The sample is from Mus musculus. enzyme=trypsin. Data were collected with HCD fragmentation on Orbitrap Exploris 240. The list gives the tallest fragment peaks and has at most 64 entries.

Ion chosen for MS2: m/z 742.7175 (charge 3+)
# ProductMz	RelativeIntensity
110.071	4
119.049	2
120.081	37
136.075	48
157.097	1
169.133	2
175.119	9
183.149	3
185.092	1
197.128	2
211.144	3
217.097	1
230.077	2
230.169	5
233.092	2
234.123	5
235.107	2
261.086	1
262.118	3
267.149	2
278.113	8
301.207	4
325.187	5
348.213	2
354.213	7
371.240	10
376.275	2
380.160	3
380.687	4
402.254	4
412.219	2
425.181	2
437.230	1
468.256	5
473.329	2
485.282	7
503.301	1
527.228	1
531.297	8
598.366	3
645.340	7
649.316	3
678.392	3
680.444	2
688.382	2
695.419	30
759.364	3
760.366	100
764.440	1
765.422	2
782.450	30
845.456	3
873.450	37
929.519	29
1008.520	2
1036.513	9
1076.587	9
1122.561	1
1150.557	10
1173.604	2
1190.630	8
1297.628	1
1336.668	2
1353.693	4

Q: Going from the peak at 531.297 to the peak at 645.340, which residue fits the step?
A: The interval measures 114.043 and matches asparagine (N), residue mass 114.043.

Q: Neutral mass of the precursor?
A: Subtract 1.00728 from the m/z and multiply the result by 3: 2225.131 Da.

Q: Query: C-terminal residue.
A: Arginine, i.e. R.

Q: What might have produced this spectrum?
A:
1) [TMT6plex]-ATENDIYNFFSPLNPVR [99%]

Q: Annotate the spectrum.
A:
* 175.12 = y(1)
* 371.24 = y(3)
* 485.28 = y(4)
* 598.37 = y(5)
* 695.42 = y(6)
* 348.21 = y(6)(2+)
* 782.45 = y(7)
* 929.52 = y(8)
* 1076.59 = y(9)
* 1190.63 = y(10)
* 1353.69 = y(11)
* 301.21 = b(1)
* 402.25 = b(2)
* 531.30 = b(3)
* 645.34 = b(4)
* 760.37 = b(5)
* 873.45 = b(6)
* 1036.51 = b(7)
* 1150.56 = b(8)
* 1297.63 = b(9)
* 354.21 = y(3)-17
* 468.26 = y(4)-17
* 678.39 = y(6)-17
* 764.44 = y(7)-18
* 765.42 = y(7)-17
* 1173.60 = y(10)-17
* 1336.67 = y(11)-17
* 503.30 = a(3)
* 845.46 = a(6)
* 1008.52 = a(7)
* 1122.56 = a(8)
* 157.10 = SP-28 internal
* 169.13 = PV-28 internal
* 183.15 = PL-28 internal
* 185.09 = SP internal
* 197.13 = PV internal
* 211.14 = PL internal
* 217.10 = FS-18 internal
* 230.08 = ND internal
* 234.12 = NF-28 internal
* 235.11 = FS internal
* 262.12 = NF internal
* 278.11 = YN internal
* 325.19 = PLN internal
* 412.22 = SPLN internal
* 425.18 = YNF internal
* 120.08 = imm(F)
* 136.08 = imm(Y)
* 230.17 = whole tag